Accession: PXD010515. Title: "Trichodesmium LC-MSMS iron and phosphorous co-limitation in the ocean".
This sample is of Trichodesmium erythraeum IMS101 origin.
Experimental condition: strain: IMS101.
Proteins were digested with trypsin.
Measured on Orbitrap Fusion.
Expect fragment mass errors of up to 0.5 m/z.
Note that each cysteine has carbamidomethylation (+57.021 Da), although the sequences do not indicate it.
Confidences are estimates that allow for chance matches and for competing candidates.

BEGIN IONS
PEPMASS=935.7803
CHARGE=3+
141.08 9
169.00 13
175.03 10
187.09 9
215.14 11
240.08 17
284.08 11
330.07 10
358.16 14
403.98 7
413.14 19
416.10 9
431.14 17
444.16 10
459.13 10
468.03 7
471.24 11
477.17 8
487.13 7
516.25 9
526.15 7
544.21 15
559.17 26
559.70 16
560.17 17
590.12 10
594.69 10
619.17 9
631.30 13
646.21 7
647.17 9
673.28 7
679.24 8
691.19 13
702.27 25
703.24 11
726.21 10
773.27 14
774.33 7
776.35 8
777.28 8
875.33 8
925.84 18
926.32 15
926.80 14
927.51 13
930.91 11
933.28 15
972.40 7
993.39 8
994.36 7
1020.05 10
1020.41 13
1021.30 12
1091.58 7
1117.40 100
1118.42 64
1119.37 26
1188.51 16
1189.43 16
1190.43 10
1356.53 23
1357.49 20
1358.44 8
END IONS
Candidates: {"TLSEIFLDAGCIEPAAPSCAACLGGPK": 0.99}
Precursor error: +0.3 ppm
Bonds covered: 14 of 26
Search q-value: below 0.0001
Source protein: Homoaconitate hydratase family protein (Tery_2728, Q111B2)
Taxon: Trichodesmium erythraeum
Measured neutral mass: 2804.319 Da
Explained peaks:
- 187.09: a2
- 215.14: b2
- 284.08: b3-H2O or y3-NH3
- 358.16: y4
- 413.14: b4-H2O
- 431.14: b4
- 471.24: y5
- 516.25: a5
- 526.15: b5-H2O
- 544.21: b5
- 559.17: y11++
- 594.69: y12++
- 631.30: y6
- 673.28: b6-H2O
- 679.24: y14++
- 691.19: b6
- 702.27: y7
- 703.24: y7 isotope
- 773.27: y8
- 774.33: y8 isotope
- 776.35: a7
- 933.28: y9
- 972.40: b9-H2O
- 1020.41: y10
- 1117.40: y11
- 1118.42: y11 isotope
- 1188.51: y12
- 1189.43: b11-H2O
- 1190.43: b11-H2O isotope
- 1356.53: y14
- 1357.49: y14 isotope